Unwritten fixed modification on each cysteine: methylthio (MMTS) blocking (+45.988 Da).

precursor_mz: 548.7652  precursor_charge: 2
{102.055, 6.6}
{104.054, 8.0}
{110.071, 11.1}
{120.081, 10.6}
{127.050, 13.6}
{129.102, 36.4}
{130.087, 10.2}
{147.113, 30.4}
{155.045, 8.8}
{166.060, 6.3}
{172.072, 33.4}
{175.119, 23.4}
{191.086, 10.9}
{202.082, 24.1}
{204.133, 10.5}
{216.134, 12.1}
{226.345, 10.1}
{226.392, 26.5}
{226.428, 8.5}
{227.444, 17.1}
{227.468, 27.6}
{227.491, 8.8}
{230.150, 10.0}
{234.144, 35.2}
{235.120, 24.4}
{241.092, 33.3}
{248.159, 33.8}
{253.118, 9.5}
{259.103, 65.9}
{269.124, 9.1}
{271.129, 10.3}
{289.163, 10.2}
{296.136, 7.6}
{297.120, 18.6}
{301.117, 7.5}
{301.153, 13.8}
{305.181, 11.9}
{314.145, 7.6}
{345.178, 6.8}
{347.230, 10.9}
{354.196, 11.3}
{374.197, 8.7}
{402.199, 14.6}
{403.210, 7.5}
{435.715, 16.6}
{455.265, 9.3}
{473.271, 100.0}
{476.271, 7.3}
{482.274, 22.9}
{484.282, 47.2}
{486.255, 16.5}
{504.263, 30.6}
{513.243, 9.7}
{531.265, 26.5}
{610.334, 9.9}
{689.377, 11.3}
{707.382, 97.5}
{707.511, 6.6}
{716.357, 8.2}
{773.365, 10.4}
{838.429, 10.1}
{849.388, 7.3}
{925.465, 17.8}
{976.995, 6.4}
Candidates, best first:
1. GNSMPHPATGK | 99%
Monoisotopic mass: 1095.5131 Da | Error: +2.5 ppm | Intensity explained: 49% | Protein match: Treacle protein (TCOF1, Q13428) | Protein positions: 136-146
Peak assignments: 104.054: immonium M; 110.071: immonium H; 129.102: y1-H2O; 130.087: y1-NH3; 147.113: y1; 155.045: b2-NH3; 172.072: b2; 202.082: int. NS; 204.133: y2; 235.120: int. PH; 241.092: b3-H2O; 259.103: b3; 305.181: y3; 354.196: y7++; 403.210: int. PHPA; 455.265: y5-H2O; 473.271: y5; 610.334: y6; 689.377: y7-H2O; 707.382: y7; 838.429: y8; 925.465: y9

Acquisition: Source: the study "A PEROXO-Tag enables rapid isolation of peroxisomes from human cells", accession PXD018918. The biological material was derived from Homo sapiens. Recorded for this sample: strain: HEK293T; material: whole-cell lysate; extract: none (whole-cell digest); pool: Control-PEROXO and HA-PEROXO cells combined, high pH fractionated. The digestion used trypsin. The instrument was Q Exactive HF-X.